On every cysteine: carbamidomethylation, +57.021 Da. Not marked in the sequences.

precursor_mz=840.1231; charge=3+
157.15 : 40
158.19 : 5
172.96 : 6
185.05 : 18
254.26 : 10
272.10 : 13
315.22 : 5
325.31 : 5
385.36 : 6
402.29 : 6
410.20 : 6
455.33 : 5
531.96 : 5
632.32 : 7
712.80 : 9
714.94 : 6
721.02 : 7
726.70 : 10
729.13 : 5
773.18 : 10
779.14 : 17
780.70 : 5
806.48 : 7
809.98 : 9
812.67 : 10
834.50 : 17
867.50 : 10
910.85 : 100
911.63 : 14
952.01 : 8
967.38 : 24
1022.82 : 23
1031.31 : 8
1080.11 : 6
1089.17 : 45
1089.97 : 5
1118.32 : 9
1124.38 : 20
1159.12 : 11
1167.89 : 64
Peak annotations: y3 402.29, y6 806.48, y8 2+ 531.96, y15 2+ 910.85, y16 2+ 967.38, y17 2+ 1031.31, y19 2+ 1124.38, y20 2+ 1167.89, y20 3+ 779.14, b2 185.05, b3 272.10, b14 2+ 729.13, b4-H2O 325.31, a4 315.22, a2 or y1-H2O 157.15, p-H2O 3+ 834.50
Interpretation: ALSADQLSDELISLKKEQFNLR
Est. probability: 90%
Mods: none
Molecular formula: C110H184N30O37
Mass error: +1.4 ppm
Cleavages seen: 8 of 21
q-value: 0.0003
From protein: Large ribosomal subunit protein uL29 (rpmC, A0A1S1P9L8)
Position in protein: 12-33
Species: Methylorubrum extorquens

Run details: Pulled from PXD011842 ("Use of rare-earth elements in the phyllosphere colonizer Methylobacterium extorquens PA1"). Sample: Methylorubrum extorquens PA1. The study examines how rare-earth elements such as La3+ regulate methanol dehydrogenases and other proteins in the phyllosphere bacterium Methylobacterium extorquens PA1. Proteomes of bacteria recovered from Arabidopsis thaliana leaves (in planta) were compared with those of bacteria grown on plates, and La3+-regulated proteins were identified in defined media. Recorded for this sample: strain: PA1; material: bacterial cells. Proteins were digested with trypsin. Which instrument and fragmentation? Orbitrap Fusion and HCD. MS2 resolution: low (0.5 m/z tolerance).